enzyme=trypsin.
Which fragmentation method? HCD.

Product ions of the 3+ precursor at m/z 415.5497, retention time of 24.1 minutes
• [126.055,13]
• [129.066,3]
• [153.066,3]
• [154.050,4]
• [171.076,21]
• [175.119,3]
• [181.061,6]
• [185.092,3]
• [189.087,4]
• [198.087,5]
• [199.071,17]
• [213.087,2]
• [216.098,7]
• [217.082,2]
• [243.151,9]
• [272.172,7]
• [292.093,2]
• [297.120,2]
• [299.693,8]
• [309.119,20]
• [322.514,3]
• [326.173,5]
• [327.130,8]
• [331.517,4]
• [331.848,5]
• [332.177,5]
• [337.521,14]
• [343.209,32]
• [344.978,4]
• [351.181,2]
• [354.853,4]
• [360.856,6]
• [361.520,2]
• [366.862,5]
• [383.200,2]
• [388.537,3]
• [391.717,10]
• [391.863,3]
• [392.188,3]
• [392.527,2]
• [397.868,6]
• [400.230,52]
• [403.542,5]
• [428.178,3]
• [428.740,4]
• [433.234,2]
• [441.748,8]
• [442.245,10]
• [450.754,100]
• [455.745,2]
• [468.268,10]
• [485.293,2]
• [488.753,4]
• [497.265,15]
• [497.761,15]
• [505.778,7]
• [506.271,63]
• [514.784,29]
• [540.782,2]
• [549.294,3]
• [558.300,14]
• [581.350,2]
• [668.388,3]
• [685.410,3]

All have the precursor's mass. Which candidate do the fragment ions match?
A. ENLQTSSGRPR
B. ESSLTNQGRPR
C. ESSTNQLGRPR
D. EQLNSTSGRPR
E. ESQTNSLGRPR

Select E (ESQTNSLGRPR). Ion types: b and y; matched: 5 for A, 7 for B, 8 for C, 5 for D and 12 for E.

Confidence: 0.99
Assigned peaks: 175.12: y1, 272.17: y2, 485.29: y4, 243.15: y4++, 299.69: y5++, 685.41: y6, 343.21: y6++, 400.23: y7++, 450.75: y8++, 514.78: y9++, 558.30: y10++, 217.08: b2, 468.27: y4-NH3, 581.35: y5-NH3, 668.39: y6-NH3, 391.72: y7-NH3++, 441.75: y8-H2O++, 442.25: y8-NH3++, 505.78: y9-H2O++, 506.27: y9-NH3++, 549.29: y10-H2O++, 199.07: b2-H2O, 327.13: b3-H2O, 428.18: b4-H2O, 189.09: a2, 198.09: int(SQ-H2O), 216.10: int(SQ)